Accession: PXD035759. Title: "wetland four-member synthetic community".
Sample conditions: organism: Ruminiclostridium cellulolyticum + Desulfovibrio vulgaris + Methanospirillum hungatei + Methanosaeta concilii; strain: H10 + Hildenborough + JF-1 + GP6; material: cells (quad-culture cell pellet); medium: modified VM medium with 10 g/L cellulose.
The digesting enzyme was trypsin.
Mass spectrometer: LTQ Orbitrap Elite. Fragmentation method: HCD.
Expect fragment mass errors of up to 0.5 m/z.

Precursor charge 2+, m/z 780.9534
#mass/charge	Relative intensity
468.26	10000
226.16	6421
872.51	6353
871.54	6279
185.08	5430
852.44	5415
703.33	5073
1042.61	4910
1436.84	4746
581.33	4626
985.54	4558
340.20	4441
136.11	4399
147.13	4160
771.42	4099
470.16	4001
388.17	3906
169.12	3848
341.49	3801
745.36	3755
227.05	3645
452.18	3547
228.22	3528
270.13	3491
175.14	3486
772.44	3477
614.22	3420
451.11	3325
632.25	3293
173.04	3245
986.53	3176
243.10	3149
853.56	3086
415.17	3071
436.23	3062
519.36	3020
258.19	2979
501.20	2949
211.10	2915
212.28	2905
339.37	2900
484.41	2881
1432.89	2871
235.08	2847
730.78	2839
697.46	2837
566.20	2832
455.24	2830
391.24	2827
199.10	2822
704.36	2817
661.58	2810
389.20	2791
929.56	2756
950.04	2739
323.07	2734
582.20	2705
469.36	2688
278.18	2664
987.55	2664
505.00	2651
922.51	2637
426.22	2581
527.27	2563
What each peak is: immonium Y at 136.11 | y1 at 147.13 | b2-17 at 226.16 | b2 at 243.10 | y2-18 at 258.19 | b3-18 at 388.17 | b4-18 at 501.20 | b4 at 519.36 | y6 or b5 at 632.25 | y7 at 703.33 | y7 M+1 at 704.36 | b6 at 745.36 | y9 or b8 at 929.56 | y10 at 1042.61 | y13 at 1432.89
Suggested sequence: KNYIIILAEGVAEK (firm, 99%)
Modified residues: none; Chemical formula: C72H121N17O21; Calculated monoisotopic mass: 1559.8923 Da; Mass error: -0.0 ppm; Matched intensity: 24%; Bonds covered: 6 of 13; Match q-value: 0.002; Species: Ruminiclostridium cellulolyticum; Measured neutral mass: 1559.892 Da